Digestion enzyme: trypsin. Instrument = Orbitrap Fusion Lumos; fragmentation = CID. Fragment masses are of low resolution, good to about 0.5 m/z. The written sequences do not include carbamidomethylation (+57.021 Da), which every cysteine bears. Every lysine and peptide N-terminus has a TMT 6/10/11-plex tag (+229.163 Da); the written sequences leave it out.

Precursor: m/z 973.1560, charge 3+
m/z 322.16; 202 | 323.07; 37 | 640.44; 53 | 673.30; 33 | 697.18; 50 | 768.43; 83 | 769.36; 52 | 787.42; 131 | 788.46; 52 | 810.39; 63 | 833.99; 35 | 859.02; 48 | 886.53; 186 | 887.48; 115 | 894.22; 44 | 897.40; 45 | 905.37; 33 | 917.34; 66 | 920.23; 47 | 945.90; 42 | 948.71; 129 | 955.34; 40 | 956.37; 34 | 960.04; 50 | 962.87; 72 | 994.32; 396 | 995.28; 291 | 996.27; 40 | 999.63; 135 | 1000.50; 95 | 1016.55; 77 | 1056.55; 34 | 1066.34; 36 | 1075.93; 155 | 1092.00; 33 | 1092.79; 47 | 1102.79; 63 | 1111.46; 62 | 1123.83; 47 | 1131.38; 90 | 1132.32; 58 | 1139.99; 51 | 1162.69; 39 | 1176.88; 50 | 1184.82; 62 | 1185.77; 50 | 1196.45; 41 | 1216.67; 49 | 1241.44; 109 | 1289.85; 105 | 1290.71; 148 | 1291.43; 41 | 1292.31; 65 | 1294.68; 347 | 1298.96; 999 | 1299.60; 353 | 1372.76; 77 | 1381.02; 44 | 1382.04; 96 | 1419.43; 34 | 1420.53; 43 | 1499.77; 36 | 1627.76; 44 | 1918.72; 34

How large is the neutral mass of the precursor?
2916.446 Da, obtained as 3 × (m/z − 1.00728).

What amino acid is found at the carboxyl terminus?
Arginine (R).

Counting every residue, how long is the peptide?
The peptide is 23 residues long.

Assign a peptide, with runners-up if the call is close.
TPVLFVIGQNSLQCHPEAMEDFR (prob. 99%)

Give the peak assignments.
y2 = 322.16 | b4 = 640.44 | y5 = 697.18 | y6 = 768.43 | b5 = 787.42 | b5+i = 788.46 | y13²⁺ = 810.39 | b6 = 886.53 | b6+i = 887.48 | b14²⁺ = 894.22 | y7 = 897.40 | y16²⁺ = 960.04 | y8 = 994.32 | y8+i = 995.28 | b7 = 999.63 | b7+i = 1000.50 | y17²⁺ = 1016.55 | b8 = 1056.55 | b17²⁺ = 1075.93 | y9 = 1131.38 | y9+i = 1132.32 | b19²⁺ = 1176.88 | b9 = 1184.82 | b9+i = 1185.77 | b20²⁺ = 1241.44 | b21-H2O²⁺ = 1289.85 | y10 = 1291.43 | b21²⁺ = 1298.96 | y11 = 1419.43 | y16 = 1918.72

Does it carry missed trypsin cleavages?
Missed cleavages: none.

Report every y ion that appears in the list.
y2, y5, y6, y7, y8, y9, y10, y11, y13, y16 and y17.

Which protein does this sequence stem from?
KAT8 regulatory NSL complex subunit 3 (KANSL3, Q9P2N6), residues 398 to 420.